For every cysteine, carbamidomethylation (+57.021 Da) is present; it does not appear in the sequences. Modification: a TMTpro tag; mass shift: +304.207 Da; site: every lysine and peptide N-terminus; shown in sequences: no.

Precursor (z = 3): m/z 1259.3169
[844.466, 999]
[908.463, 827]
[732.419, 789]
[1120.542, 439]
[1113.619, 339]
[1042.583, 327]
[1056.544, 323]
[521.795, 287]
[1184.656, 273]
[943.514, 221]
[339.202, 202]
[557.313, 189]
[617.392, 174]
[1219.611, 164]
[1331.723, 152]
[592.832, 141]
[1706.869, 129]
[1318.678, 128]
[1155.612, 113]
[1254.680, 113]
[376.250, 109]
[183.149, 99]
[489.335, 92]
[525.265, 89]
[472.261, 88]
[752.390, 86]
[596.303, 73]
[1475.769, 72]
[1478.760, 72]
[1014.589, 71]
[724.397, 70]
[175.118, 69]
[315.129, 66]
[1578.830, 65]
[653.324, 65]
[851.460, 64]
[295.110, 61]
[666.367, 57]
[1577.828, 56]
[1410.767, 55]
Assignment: ALQDPNVAAFM[+15.9949]VEPIQGEAGVVVPDPGYLM[+15.9949]GVR 99%
Formula: C162[13C]7H268N40[15N]2O51S2; Bonds covered: 17 of 32; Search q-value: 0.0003; Source protein: Ornithine aminotransferase, mitochondrial (OAT, P04181); Position in protein: 218-250; Order taken from the database: P5-N6, P14-V21, P24-D25, P26-V32
Peak identities:
175.118  y1
295.110  int FM[+15.9949]
315.129  int QGE
339.202  int PIQ
376.250  b1
489.335  b2
525.265  int PIQGE
596.303  int PIQGEA
617.392  b3
732.419  b4
844.466  y8-CH4SO
908.463  y8
943.514  b6
1014.589  a7
1042.583  b7
1056.544  y10-CH4SO
1113.619  b8
1120.542  y10
1155.612  y11-CH4SO
1184.656  b9
1219.611  y11
1254.680  y12-CH4SO
1318.678  y12
1331.723  b10
1410.767  y14-CH4SO
1478.760  b11
1577.828  b12
1578.830  b12 13C
1706.869  b13

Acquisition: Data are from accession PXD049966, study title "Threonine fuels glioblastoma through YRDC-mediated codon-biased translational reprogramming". Species sampled: Homo sapiens. Recorded for this sample: strain: GSC456; material: glioblastoma stem cells; health: glioblastoma; fraction: 04. Proteins were cut into peptides with trypsin. Recorded with HCD fragmentation (instrument: Orbitrap Fusion Lumos).